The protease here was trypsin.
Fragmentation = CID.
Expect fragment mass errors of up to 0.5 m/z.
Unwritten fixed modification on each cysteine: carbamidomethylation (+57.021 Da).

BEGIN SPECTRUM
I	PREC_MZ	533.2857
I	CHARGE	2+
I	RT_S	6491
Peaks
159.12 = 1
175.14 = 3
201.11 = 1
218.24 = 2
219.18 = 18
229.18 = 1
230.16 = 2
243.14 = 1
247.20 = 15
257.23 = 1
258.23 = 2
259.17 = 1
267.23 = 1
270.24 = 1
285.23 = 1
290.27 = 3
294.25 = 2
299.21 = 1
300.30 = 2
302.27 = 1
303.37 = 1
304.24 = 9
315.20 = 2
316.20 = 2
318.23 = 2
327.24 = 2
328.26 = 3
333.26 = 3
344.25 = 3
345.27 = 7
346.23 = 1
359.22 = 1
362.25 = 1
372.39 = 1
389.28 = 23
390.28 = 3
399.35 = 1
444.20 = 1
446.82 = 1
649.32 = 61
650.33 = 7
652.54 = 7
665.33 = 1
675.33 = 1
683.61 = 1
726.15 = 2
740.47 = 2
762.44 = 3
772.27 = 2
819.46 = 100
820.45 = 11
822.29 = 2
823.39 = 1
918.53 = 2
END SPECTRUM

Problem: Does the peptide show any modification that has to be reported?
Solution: The answer is no.

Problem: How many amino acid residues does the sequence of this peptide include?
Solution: Number of residues: 9.

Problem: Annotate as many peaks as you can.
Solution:
ion	m/z
y(5)	649.32
y(6) +L	762.44
y(7) +G	819.46
y(8) +V	918.53
b(2) +FV	247.20
b(3) +G	304.24
y(5)-18(2+)	316.20
a(2)	219.18
a(4)	389.28
y(5) iso1	650.33
y(7) iso1	820.45

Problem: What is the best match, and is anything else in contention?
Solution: FVGLPEEFK, secure, 99%

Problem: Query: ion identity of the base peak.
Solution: The peak at m/z 819.46 is the ion y(7), which here means the last 7 residues (GLPEEFK), charge 1+.

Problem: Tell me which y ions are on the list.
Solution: y5, y6, y7 and y8.

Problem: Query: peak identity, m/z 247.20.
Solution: Ion: b(2). m/z: 247.20. Corresponds to the first 2 residues (FV), charge 1+.

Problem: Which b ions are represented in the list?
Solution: b2 and b3.